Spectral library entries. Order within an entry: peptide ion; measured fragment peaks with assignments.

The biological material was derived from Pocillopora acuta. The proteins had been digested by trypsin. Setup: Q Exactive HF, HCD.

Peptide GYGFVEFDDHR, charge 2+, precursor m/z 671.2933
> [102.055,34] [immonium E]
> [110.072,31] [immonium H]
> [120.066,26]
> [120.081,87] [immonium F]
> [129.102,87]
> [130.050,12]
> [130.087,16]
> [136.076,98] [immonium Y]
> [143.118,29]
> [147.113,24]
> [171.112,24]
> [173.128,14]
> [175.119,50] [y1]
> [177.102,17] [int GF-CO]
> [183.113,12]
> [185.165,19]
> [189.087,13]
> [193.097,67] [a2]
> [199.072,14]
> [199.181,36]
> [200.139,19]
> [201.124,26] [int VE-CO]
> [205.097,18] [int GF]
> [213.159,11]
> [217.082,74]
> [221.091,35] [b2]
> [228.134,21]
> [229.117,23] [int VE]
> [235.090,22]
> [274.103,14]
> [278.113,51] [b3]
> [285.156,39]
> [304.107,14]
> [312.178,100] [y2]
> [330.166,14]
> [397.186,26]
> [427.206,17] [y3]
> [440.280,12]
> [542.231,14] [y4]
> [662.298,16]
> [663.313,12]
> [664.288,17]
> [689.299,35] [y5]
> [723.340,14]
> [732.313,13]
> [733.342,13]
> [777.379,22]
> [788.431,16]
> [811.403,13]
> [818.341,72] [y6]
> [846.356,60]
> [864.407,13]
> [870.412,12]
> [896.410,15]
> [917.411,56] [y7]
> [945.424,38]
> [957.440,32]
> [975.437,14]
> [993.451,33]
> [1058.503,12]
> [1116.495,24]
> [1121.493,26] [y9]
> [1127.548,15]
> [1172.558,12]
Reliability: 99%

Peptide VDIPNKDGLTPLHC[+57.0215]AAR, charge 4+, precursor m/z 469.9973
> [130.086,10]
> [136.076,71]
> [143.118,23] [int GL-CO]
> [147.113,24]
> [169.097,22]
> [169.134,15]
> [171.113,13] [int GL]
> [171.149,31]
> [173.129,10]
> [175.119,37] [y1]
> [183.150,13]
> [185.165,27]
> [187.108,37] [a2]
> [197.129,21]
> [201.123,70]
> [208.873,21]
> [212.102,31] [int PN]
> [215.103,38] [b2]
> [221.128,45]
> [226.118,18]
> [251.068,12]
> [251.150,10] [int LH]
> [262.138,10]
> [288.203,53]
> [304.129,10]
> [307.644,40] [y5++]
> [317.193,10] [y3]
> [340.198,11] [int PNK]
> [349.693,11]
> [412.713,51] [y7++]
> [455.225,12] [int PNKD]
> [463.233,16] [y8++]
> [473.239,11]
> [477.223,56] [y4]
> [484.916,14] [y13+++]
> [496.747,11]
> [511.264,12] [y9-NH3++]
> [511.596,22]
> [512.257,14]
> [517.268,94] [y14+++]
> [523.276,23]
> [548.290,22] [y10++]
> [567.270,15]
> [579.818,17]
> [598.770,17]
> [605.803,27] [y11++]
> [611.302,10]
> [614.281,72] [y5]
> [644.365,15]
> [655.318,13]
> [669.850,37] [y12++]
> [671.345,37]
> [692.870,30]
> [726.378,21]
> [727.370,41] [y6]
> [732.359,10]
> [775.399,31] [y14++]
> [776.387,10]
> [824.420,100] [y7]
> [826.412,12]
> [925.471,19] [y8]
> [1095.577,18] [y10]
> [1097.555,17]
> [1210.594,12] [y11]
Reliability: 99%

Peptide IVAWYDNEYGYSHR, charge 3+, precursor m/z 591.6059
> [129.102,59]
> [130.065,5]
> [130.087,7]
> [132.081,13]
> [136.076,49] [immonium Y]
> [143.118,12] [int VA-CO]
> [147.113,16]
> [159.091,30] [immonium W]
> [171.113,9] [int VA]
> [175.119,28] [y1]
> [185.165,100] [a2]
> [187.087,18]
> [201.124,7]
> [213.160,43] [b2]
> [217.134,4]
> [226.120,5]
> [229.119,5]
> [230.129,27] [int AW-CO]
> [244.093,6] [int NE]
> [253.093,7]
> [258.123,42] [int AW]
> [260.197,4]
> [275.208,6]
> [279.098,5] [int YD]
> [284.196,8] [b3]
> [304.112,8]
> [312.181,8] [y2]
> [322.153,8]
> [391.684,4] [y6++]
> [399.210,22] [y3]
> [507.261,5]
> [522.182,5] [int YDNE]
> [545.193,8]
> [562.274,9] [y4]
> [570.741,5] [y9++]
> [601.293,4]
> [619.295,61] [y5]
> [643.761,5] [y10-NH3++]
> [644.263,13]
> [645.264,14]
> [652.269,9] [y10++]
> [666.324,8]
> [734.467,5]
> [736.791,9] [y11-NH3++]
> [746.418,9]
> [756.346,5]
> [757.346,9]
> [766.374,6]
> [768.388,6]
> [769.397,8]
> [780.828,5] [y12++]
> [782.356,54] [y6]
> [845.470,5]
> [911.402,14] [y7]
> [916.454,7]
> [1013.503,6]
> [1025.442,29] [y8]
> [1068.519,5]
> [1102.522,5]
> [1123.446,6] [y9-NH3]
> [1140.469,42] [y9]
> [1284.490,5]
> [1286.502,7] [y10-NH3]
> [1303.536,44] [y10]
Reliability: 99%